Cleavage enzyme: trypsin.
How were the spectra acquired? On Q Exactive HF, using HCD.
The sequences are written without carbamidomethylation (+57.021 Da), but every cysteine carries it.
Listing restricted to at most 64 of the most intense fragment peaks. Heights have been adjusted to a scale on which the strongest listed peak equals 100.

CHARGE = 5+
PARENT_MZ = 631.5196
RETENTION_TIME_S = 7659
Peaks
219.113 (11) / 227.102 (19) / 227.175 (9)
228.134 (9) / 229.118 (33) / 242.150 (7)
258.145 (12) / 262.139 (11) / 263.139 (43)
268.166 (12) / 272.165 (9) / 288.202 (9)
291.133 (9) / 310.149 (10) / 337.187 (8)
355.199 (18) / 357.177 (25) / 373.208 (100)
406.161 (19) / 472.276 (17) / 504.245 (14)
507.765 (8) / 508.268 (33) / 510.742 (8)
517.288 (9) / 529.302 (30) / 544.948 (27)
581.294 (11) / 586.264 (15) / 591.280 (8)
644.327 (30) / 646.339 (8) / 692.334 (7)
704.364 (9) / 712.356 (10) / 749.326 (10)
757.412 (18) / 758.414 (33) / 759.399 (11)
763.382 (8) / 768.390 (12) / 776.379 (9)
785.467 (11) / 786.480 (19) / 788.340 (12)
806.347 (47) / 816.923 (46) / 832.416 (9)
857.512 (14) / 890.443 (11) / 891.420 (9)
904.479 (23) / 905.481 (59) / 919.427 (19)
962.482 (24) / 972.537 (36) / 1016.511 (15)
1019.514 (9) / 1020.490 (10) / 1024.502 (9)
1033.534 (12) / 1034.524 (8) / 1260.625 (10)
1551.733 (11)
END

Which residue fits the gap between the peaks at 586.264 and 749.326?
The step is 163.062; tyrosine (Y) has residue mass 163.063 and matches it.

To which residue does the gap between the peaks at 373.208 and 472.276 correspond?
Observed 99.068, residue mass 99.068, matched to valine (V).

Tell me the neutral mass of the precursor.
The expression (m/z − 1.00728) × 5 evaluates to 3152.562 Da.

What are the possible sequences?
1. AHTFEYGITPLGSFPEDNDRVVVHVPEK (confidence 99%)

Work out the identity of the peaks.
- y3, 373.208
- b7, 806.347
- y14^2+, 816.923
- b4^2+, 229.118
- b12^2+, 644.327
- y14^3+, 544.948
- y17^2+, 962.482
- b8, 919.427
- internal PE, 227.102
- y3-H2O, 355.199
- y4, 472.276
- b5, 586.264
- internal PLG, 268.166
- y13^2+, 768.390
- y2-H2O, 258.145
- b7-H2O, 788.340
- y15^2+, 890.443
- y13-H2O^2+, 759.399
- b6, 749.326
- b3, 310.149
- b9, 1020.490
- b9^2+, 510.742
Probable second peptide in the scan: DLQFIDGPLDK/2 at m/z 630.83, with y2 262.139, b3 357.177, b4 504.245, y5 529.302, y7 757.412, y8 904.479